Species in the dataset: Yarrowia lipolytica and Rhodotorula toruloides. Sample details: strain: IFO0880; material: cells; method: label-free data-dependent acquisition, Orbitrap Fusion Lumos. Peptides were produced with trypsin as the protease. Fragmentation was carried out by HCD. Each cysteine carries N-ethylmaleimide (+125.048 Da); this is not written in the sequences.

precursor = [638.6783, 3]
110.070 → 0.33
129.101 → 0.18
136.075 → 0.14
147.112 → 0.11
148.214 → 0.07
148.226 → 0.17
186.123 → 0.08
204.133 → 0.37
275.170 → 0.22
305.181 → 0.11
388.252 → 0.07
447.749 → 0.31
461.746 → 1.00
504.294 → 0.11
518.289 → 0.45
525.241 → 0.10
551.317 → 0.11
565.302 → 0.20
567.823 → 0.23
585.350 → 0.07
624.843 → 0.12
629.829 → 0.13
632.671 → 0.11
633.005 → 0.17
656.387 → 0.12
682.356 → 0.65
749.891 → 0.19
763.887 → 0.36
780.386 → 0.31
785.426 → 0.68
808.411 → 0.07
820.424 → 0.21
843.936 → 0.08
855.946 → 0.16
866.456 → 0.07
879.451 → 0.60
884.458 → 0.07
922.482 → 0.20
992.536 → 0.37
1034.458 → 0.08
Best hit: ARFPIAEHLVNDYLAGK
Est. probability: 0.99
Runners-up: n/a
Modifications: none | Elemental formula: C88H136N24O24 | Theoretical neutral mass: 1913.0159 Da | Mass error: -1.5 ppm | Observed mass: 1913.013 Da
What each peak is: b8^2+ = 461.746; b7 = 785.426; b12^2+ = 682.356; y8 = 879.451; b9^2+ = 518.289; y9 = 992.536; y2 = 204.133; b13^2+ = 763.887; imm H = 110.070; y7 = 780.386; b10^2+ = 567.823; y3 = 275.170; b14^2+ = 820.424; b8 = 922.482; y10^2+ = 565.302; y1-H2O = 129.101; precursor-NH3^3+ = 633.005; b15^2+ = 855.946; imm Y = 136.075; b6 = 656.387; b11^2+ = 624.843; y1 = 147.112; y5 = 551.317; precursor-H2O^3+ = 632.671; y15^2+ = 843.936; y2-H2O = 186.123; b5 = 585.350; b16^2+ = 884.458; y4 = 388.252